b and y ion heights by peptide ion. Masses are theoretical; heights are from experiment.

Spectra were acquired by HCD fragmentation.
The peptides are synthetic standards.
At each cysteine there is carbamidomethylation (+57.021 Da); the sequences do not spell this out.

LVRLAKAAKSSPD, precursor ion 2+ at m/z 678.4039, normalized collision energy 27
231.0975, 61 <y(2)>
318.1296, 13 <y(3)>
476.3268, 28 <b(9)^2>
519.8428, 15 <b(10)^2>
533.2566, 8 <y(5)>
563.3588, 100 <b(11)^2>
611.8851, 21 <b(12)^2>
823.5512, 10 <b(8)>
951.6462, 10 <b(9)>
1038.6782, 7 <b(10)>
1125.7102, 22 <b(11)>

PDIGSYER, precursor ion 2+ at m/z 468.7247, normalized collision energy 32
175.1190, 29 <y(1)>
213.0870, 100 <b(2)>
326.1711, 6 <b(3)>
383.1925, 5 <b(4)>
467.2249, 6 <y(3)>
554.2569, 18 <y(4)>
611.2784, 95 <y(5)>
724.3624, 83 <y(6)>
839.3893, 91 <y(7)>

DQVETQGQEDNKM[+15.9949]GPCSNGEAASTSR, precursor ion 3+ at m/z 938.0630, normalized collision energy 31
175.1190, 3 <y(1)>
244.0928, 100 <b(2)>
262.1510, 3 <y(2)>
343.1612, 29 <b(3)>
363.1987, 4 <y(3)>
450.2307, 10 <y(4)>
472.2038, 12 <b(4)>
521.2678, 8 <y(5)>
570.2409, 1 <y(11)^2>
573.2515, 5 <b(5)>
592.3049, 12 <y(6)>
618.7673, 6 <y(12)^2>
647.2780, 3 <y(13)^2>
701.3101, 2 <b(6)>
720.7957, 2 <y(14)^2>
721.3475, 3 <y(7)>
758.3315, 2 <b(7)>
778.3690, 11 <y(8)>
784.8432, 4 <y(15)^2>
841.8647, 8 <y(16)^2>
886.3901, 1 <b(8)>
892.4119, 7 <y(9)>
899.3782, 5 <y(17)^2>
917.3726, 1 <b(16)^2>
963.8995, 5 <y(18)^2>
979.4439, 8 <y(10)>
1015.4327, 1 <b(9)>
1027.9287, 2 <y(19)^2>
1056.4395, 17 <y(20)^2>
1120.4688, 4 <y(21)^2>
1139.4746, 8 <y(11)>
1170.9926, 12 <y(22)^2>
1235.5139, 11 <y(23)^2>
1236.5273, 13 <y(12)>
1276.0190, 1 <b(24)^2>
1285.0481, 5 <y(24)^2>
1293.5488, 11 <y(13)>
1440.5842, 2 <y(14)>
1519.6329, 1 <b(13)>
1568.6792, 1 <y(15)>
1576.6544, 1 <b(14)>
1682.7220, 1 <y(16)>

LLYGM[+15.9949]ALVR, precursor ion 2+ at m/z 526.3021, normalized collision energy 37
175.1190, 47 <y(1)>
227.1754, 69 <b(2)>
274.1874, 18 <y(2)>
303.1756, 5 <y(5)^2>
331.6863, 1 <y(6)^2>
387.2714, 20 <y(3)>
390.2387, 1 <b(3)>
413.2180, 7 <y(7)^2>
447.2602, 1 <b(4)>
458.3085, 48 <y(4)>
469.7600, 1 <y(8)^2>
605.3439, 19 <y(5)>
662.3654, 100 <y(6)>
665.3327, 1 <b(6)>
825.4287, 93 <y(7)>
938.5128, 11 <y(8)>

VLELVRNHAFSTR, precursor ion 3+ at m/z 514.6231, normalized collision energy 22
175.1190, 1 <y(1)>
213.1598, 23 <b(2)>
276.1666, 1 <y(2)>
291.1557, 1 <y(5)^2>
342.2024, 6 <b(3)>
355.7316, 1 <b(6)^2>
359.6852, 2 <y(6)^2>
363.1987, 2 <y(3)>
412.7531, 1 <b(7)^2>
416.7067, 1 <y(7)^2>
455.2864, 1 <b(4)>
481.2825, 15 <b(8)^2>
494.7572, 6 <y(8)^2>
510.2671, 17 <y(4)>
516.8011, 20 <b(9)^2>
544.2914, 15 <y(9)^2>
554.3548, 1 <b(5)>
581.3042, 9 <y(5)>
590.3353, 2 <b(10)^2>
600.8334, 22 <y(10)^2>
665.3547, 100 <y(11)^2>
684.3751, 1 <b(12)^2>
721.8968, 22 <y(12)^2>
824.4988, 1 <b(7)>
832.4060, 1 <y(7)>
961.5578, 1 <b(8)>

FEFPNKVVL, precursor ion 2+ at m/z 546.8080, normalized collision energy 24
132.1019, 24 <y(1)>
231.1703, 34 <y(2)>
277.1183, 100 <b(2)>
335.2183, 4 <y(6)^2>
382.1923, 2 <b(6)^2>
408.7525, 36 <y(7)^2>
424.1867, 24 <b(3)>
431.7265, 13 <b(7)^2>
458.3337, 1 <y(4)>
481.2607, 13 <b(8)^2>
572.3766, 5 <y(5)>
669.4294, 75 <y(6)>
763.3774, 9 <b(6)>
816.4978, 77 <y(7)>
862.4457, 65 <b(7)>
945.5404, 6 <y(8)>
961.5142, 27 <b(8)>

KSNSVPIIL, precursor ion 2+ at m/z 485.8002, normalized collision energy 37
132.1019, 40 <y(1)>
216.1343, 3 <b(2)>
245.1860, 30 <y(2)>
258.6425, 6 <b(5)^2>
307.1689, 4 <b(6)^2>
330.1772, 6 <b(3)>
417.2092, 15 <b(4)>
455.3228, 2 <y(4)>
516.2776, 100 <b(5)>
613.3304, 17 <b(6)>
726.4145, 53 <b(7)>
839.4985, 4 <b(8)>

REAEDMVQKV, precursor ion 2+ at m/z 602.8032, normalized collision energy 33
118.0863, 1 <y(1)>
246.1812, 43 <y(2)>
286.1510, 2 <b(2)>
301.1324, 1 <b(5)^2>
366.6527, 2 <b(6)^2>
374.2398, 5 <y(3)>
416.1869, 2 <b(7)^2>
473.3082, 2 <y(4)>
486.2307, 6 <b(4)>
544.2637, 1 <b(9)^2>
601.2576, 73 <b(5)>
604.3487, 4 <y(5)>
732.2981, 90 <b(6)>
831.3665, 96 <b(7)>
919.4553, 1 <y(8)>
959.4251, 100 <b(8)>
1048.4979, 1 <y(9)>
1087.5200, 3 <b(9)>

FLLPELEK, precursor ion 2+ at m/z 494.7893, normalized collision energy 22
147.1128, 1 <y(1)>
261.1598, 89 <b(2)>
276.1554, 1 <y(2)>
308.1711, 1 <y(5)^2>
364.7131, 12 <y(6)^2>
374.2438, 18 <b(3)>
389.2395, 1 <y(3)>
421.2551, 1 <y(7)^2>
471.2966, 1 <b(4)>
518.2820, 1 <y(4)>
600.3392, 1 <b(5)>
615.3348, 89 <y(5)>
713.4232, 1 <b(6)>
728.4189, 100 <y(6)>
841.5029, 9 <y(7)>

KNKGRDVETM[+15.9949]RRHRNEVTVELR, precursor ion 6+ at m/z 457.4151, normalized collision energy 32
144.6051, 1 <y(2)^2>
175.1190, 49 <y(1)>
186.1237, 1 <b(3)^2>
243.1452, 1 <b(2)>
258.6606, 2 <y(4)^2>
288.2030, 89 <y(2)>
350.1985, 2 <b(6)^2>
399.7327, 2 <b(7)^2>
417.2456, 100 <y(3)>
423.2400, 2 <y(7)^2>
464.2540, 7 <b(8)^2>
480.2614, 2 <y(8)^2>
516.3140, 25 <y(4)>
522.2975, 5 <y(12)^3>
542.2865, 12 <b(13)^3>
558.3120, 4 <y(9)^2>
571.3093, 4 <y(13)^3>
617.3617, 13 <y(5)>
716.4301, 4 <y(6)>

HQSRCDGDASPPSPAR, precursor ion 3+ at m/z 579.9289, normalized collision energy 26
175.1190, 4 <y(1)>
264.1505, 3 <y(5)^2>
266.1248, 11 <b(2)>
312.6768, 89 <y(6)^2>
343.2088, 1 <y(3)>
356.1928, 6 <y(7)^2>
392.6614, 28 <b(6)^2>
430.2408, 2 <y(4)>
478.6856, 43 <b(8)^2>
514.2042, 31 <b(9)^2>
527.2936, 41 <y(5)>
557.7202, 100 <b(10)^2>
606.2465, 13 <b(11)^2>
624.3464, 74 <y(6)>
698.2889, 3 <b(13)^2>
711.3784, 15 <y(7)>
736.8310, 45 <y(14)^2>
782.4155, 17 <y(8)>
784.3155, 1 <b(6)>
800.8603, 60 <y(15)^2>
954.4639, 11 <y(10)>
956.3639, 4 <b(8)>
1027.4010, 8 <b(9)>
1114.4331, 24 <b(10)>